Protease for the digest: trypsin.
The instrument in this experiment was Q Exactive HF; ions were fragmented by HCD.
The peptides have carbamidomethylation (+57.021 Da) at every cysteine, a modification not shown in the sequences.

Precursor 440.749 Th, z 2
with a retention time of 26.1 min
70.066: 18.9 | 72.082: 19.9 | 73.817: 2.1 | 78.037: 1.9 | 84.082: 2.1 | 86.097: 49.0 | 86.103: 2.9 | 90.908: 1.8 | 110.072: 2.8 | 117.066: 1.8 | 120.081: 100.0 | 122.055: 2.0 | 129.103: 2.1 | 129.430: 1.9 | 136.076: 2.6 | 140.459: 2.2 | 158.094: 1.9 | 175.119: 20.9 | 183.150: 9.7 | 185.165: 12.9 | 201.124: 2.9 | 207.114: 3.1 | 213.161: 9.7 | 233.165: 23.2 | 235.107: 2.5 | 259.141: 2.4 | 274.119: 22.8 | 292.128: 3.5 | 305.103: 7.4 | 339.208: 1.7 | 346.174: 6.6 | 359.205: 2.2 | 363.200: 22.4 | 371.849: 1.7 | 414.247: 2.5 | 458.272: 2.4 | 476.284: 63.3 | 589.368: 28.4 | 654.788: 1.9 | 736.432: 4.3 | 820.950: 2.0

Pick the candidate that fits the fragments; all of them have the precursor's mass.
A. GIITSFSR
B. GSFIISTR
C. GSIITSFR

B. The counts of b and y ions that match are 1 for A, 6 for B and 2 for C.

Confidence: 99%
Fragment assignments:
y1 175.119
y3 363.200
y4 476.284
y5 589.368
y6 736.432
b3 292.128
y1-NH3 158.094
y2-NH3 259.141
y3-NH3 346.174
y4-H2O 458.272
b3-H2O 274.119
a2 117.066
IS internal 201.124
SF-CO internal 207.114
SF internal 235.107
imm. L/I 86.097
imm. F 120.081